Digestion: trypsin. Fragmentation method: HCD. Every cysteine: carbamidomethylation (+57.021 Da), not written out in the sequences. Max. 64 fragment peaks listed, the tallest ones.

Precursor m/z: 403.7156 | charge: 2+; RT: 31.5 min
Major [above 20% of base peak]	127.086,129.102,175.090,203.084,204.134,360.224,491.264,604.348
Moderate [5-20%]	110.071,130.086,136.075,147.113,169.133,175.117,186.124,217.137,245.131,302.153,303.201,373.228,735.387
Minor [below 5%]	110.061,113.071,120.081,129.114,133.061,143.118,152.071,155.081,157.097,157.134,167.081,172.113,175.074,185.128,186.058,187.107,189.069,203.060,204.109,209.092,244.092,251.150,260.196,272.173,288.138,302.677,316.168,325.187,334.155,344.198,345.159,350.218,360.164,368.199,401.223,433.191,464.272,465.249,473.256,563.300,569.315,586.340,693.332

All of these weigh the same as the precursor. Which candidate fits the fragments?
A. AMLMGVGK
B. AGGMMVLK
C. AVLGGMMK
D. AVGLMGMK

Candidate A. Matched b and y ions: 11 for A, 4 for B, 3 for C and 3 for D.

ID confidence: 0.99
Fragment annotation:
- 129.10: y1-H2O+
- 130.09: y1-NH3+
- 147.11: y1+
- 157.10: int. GV
- 175.09: a2+
- 186.12: y2-H2O+
- 187.11: y2-NH3+
- 189.07: int. MG
- 203.08: b2+
- 204.13: y2+
- 217.14: int. ML-CO
- 245.13: int. ML
- 288.14: int. MGV
- 302.15: int. LMG
- 302.68: y6++
- 303.20: y3+
- 316.17: b3+
- 345.16: int. MGVG
- 360.22: y4+
- 368.20: y7++
- 401.22: int. LMGV
- 433.19: int. MLMG
- 491.26: y5+
- 604.35: y6+
- 735.39: y7+